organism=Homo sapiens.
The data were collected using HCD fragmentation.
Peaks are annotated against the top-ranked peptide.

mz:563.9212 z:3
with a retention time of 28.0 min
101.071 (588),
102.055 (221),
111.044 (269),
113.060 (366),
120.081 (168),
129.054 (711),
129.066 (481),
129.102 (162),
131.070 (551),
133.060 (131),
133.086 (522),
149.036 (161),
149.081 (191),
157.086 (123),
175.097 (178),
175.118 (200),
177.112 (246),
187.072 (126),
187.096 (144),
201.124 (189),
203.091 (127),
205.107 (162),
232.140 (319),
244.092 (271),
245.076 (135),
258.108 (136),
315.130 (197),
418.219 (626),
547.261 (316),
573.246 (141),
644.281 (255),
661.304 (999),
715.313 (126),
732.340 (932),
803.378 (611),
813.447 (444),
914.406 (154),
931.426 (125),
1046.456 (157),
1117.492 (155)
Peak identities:
175.118: y1 +R
232.140: y2 +G
418.219: y3 +W
547.261: y4 +E
661.304: y5 +N
732.340: y6 +A
803.378: y7 +A
931.426: y8 +Q
1046.456: y9 +D
1117.492: y10 +A
129.066: b2 +GA
258.108: b3 +E
573.246: b6 +DSL
644.281: b7 +A
715.313: y6-NH3
914.406: y8-NH3
101.071: a2
187.072: internal-AD
201.124: internal-SL
244.092: internal-DQ
245.076: internal-ED
315.130: internal-ADQ
102.055: imm E
Interpretation: GAEDSLADQAANEWGR
Estimated confidence: 0.99
Mods: none
Chemical formula: C69H104N22O28
Theoretical neutral mass: 1688.7390 Da
Mass error: +1.6 ppm
Share of listed intensity explained: 62%
Bonds covered: 12 of 15
Protein match: Serum amyloid A-1 protein (SAA1, P0DJI8)
Protein's organism: Homo sapiens